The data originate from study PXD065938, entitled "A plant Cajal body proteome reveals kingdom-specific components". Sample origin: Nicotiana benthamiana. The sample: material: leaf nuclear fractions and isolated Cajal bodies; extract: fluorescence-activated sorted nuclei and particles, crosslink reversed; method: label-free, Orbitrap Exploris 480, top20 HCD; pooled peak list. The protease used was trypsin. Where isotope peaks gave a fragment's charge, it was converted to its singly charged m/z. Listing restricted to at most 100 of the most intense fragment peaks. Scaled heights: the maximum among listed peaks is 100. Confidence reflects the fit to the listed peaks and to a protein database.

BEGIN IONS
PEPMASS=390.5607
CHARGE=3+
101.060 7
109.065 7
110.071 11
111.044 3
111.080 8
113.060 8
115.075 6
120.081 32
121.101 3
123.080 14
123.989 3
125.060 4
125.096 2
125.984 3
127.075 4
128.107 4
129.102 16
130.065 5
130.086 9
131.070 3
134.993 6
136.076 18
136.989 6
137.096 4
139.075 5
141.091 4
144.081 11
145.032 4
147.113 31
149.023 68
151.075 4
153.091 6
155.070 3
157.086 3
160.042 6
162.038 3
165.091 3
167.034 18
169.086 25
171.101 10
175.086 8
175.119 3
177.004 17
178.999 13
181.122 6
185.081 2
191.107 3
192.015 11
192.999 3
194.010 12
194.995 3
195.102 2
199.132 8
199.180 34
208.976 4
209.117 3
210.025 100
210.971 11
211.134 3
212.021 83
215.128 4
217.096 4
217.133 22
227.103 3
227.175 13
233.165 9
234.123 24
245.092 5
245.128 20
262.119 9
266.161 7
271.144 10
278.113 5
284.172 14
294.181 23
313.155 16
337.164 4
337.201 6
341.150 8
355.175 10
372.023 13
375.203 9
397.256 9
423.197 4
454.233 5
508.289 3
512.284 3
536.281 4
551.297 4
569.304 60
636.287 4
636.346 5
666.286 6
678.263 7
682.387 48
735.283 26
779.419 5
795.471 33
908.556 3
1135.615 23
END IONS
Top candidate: NFILLGDIHK - high
PTMs: none
Chemical formula: C55H88N14O14
Monoisotopic mass: 1168.6604 Da
Error: -0.1 ppm
Matched intensity: 28%
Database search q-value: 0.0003
Residues the ladder does not order: N1-F2
Fragment assignments: 110.071 imm H, 120.081 imm F, 129.102 y1-H2O, 130.086 y1-NH3, 147.113 y1, 199.132 y3(2+), 234.123 a2, 245.092 b2-NH3, 262.119 b2, 266.161 y2-H2O, 284.172 y2, 375.203 b3, 397.256 y3, 423.197 int. GDIH, 512.284 y4, 551.297 y5-H2O, 569.304 y5, 682.387 y6, 795.471 y7, 908.556 y8